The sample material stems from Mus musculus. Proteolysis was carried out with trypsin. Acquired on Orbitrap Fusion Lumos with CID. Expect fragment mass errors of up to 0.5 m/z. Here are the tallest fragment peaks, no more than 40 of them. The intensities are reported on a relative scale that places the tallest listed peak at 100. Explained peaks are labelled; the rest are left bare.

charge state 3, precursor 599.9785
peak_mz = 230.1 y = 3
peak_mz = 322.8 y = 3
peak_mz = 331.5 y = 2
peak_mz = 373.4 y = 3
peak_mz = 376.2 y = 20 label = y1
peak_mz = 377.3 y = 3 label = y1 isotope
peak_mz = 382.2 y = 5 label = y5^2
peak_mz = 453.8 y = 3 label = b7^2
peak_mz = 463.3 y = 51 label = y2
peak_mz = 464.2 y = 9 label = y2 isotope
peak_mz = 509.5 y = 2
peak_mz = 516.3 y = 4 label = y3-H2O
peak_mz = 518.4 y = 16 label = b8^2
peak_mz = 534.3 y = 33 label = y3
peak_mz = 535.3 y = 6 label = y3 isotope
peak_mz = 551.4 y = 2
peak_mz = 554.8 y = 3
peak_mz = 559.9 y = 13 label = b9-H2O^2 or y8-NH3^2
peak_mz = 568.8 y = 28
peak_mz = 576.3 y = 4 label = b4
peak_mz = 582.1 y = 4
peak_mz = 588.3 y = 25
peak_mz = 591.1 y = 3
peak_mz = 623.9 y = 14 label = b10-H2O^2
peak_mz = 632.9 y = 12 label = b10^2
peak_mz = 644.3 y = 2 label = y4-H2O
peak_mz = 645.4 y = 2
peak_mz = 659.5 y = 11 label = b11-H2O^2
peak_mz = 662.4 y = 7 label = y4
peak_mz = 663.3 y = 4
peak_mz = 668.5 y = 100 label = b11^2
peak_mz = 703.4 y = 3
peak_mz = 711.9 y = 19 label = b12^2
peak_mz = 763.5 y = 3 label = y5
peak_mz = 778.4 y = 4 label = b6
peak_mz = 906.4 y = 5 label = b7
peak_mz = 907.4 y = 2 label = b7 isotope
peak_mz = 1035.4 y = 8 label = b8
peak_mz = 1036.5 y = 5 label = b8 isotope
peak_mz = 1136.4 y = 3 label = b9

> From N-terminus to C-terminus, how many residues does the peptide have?
Residue count: 13.

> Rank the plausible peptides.
1. (tmt)-TSSASDQETQASK(tmt) (prob. 0.99)

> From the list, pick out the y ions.
y1, y2, y3, y4 and y5.